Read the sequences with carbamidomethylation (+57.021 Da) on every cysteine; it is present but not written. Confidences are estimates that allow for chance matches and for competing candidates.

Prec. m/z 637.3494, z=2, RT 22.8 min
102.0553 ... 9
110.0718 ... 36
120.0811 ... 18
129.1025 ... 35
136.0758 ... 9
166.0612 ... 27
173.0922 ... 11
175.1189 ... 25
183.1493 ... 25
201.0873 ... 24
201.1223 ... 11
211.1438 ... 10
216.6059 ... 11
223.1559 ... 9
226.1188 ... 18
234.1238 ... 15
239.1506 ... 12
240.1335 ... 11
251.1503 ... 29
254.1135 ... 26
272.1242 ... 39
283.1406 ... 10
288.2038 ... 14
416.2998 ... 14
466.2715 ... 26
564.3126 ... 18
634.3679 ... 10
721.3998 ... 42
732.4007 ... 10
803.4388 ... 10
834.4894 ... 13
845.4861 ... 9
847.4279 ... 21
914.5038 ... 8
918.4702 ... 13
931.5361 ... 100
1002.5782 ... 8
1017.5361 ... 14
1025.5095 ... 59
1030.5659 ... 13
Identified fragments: 634.3679 -> y5 | 721.3998 -> y6 | 834.4894 -> y7 | 931.5361 -> y8 | 466.2715 -> y8^2+ | 1002.5782 -> y9 | 201.0873 -> b2 | 272.1242 -> b3 | 129.1025 -> y1-H2O | 914.5038 -> y8-NH3 | 564.3126 -> y11-NH3^2+ | 254.1135 -> b3-H2O | 102.0553 -> a1 | 173.0922 -> a2 | 183.1493 -> int. PL-CO | 201.1223 -> int. LS | 211.1438 -> int. PL | 240.1335 -> int. AAP | 120.0811 -> F immonium
Best candidate: EAAAPLSFSRPK (very high)
Modified residues: none
Elemental formula: C57H92N16O17
Precursor mass error: +1.3 ppm
Explained intensity: 54%
Organism: Echinococcus multilocularis
Observed mass: 1272.684 Da
Probable co-eluting peptide: FPGQLNSDLRK (2+), giving 416.2998 -> y3 | 732.4007 -> y6 | 845.4861 -> y7 | 1030.5659 -> y9

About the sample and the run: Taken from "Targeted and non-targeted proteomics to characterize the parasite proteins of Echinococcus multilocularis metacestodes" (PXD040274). Derived from Echinococcus multilocularis. Experimental condition: material: metacestode vesicle tissue; method: nanoLC C18, Q Exactive, data-dependent label-free. Digestion enzyme: trypsin. Fragmentation was done with HCD.